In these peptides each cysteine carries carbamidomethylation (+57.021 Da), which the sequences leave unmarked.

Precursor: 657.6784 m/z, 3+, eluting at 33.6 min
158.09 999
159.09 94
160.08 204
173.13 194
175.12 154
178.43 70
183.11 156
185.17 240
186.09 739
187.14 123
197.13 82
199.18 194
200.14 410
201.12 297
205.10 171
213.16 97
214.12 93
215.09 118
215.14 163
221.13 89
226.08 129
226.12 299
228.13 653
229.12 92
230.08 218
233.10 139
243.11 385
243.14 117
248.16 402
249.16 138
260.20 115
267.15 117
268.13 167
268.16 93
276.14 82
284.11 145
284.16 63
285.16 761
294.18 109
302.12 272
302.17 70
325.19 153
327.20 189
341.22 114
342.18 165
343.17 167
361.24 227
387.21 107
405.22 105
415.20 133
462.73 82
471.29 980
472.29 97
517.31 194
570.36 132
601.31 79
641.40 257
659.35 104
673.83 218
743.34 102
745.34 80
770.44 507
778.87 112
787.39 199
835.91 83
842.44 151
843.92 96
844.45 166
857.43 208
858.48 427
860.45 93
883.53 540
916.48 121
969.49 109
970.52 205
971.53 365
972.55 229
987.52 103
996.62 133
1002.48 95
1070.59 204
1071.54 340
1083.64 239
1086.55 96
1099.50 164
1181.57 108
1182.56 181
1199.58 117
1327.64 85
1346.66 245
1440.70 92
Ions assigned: y2 +TK 248.16, y3 +L 361.24, y7 842.44, y9 +ND 1071.54, y10 +Q 1199.58, y11 +F 1346.66, y11^2+ 673.83, y13^2+ +NI 787.39, y14^2+ +I 843.92, b2 +NA 186.09, b3 +V 285.16, y10-H2O 1181.57, y10-NH3 1182.56, y13-NH3^2+ 778.87, b3-H2O 267.15, b3-NH3 268.13, a2 158.09, VIN internal 327.20, INI internal 341.22
Proposed peptides:
1) NAVINIFQNDHNMVLTK | 99%
Mods: none
Chemical formula: C86H139N25O26S
Theoretical neutral mass: 1970.0044 Da
Precursor mass error: +4.6 ppm
Explained intensity: 29%
Backbone bonds with an ion: 9 of 16
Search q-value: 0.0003
Observed mass: 1970.013 Da
Likely also present: MTSILEAVPQVK [z=2] - b2 233.10, y4 471.29, y5 570.36, y6 641.40, y7 770.44, y8 883.53, y10 1083.64

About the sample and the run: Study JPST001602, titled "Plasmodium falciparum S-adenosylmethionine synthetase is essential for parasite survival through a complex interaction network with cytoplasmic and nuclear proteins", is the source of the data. Recorded for this sample: organism: Plasmodium falciparum; strain: NF54; extract: streptavidin pull-down of biotinylated proteins; method: nanoLC-MS/MS Orbitrap Exploris 480 DDA positive mode. The peptides result from digestion with trypsin. Which fragmentation method? HCD.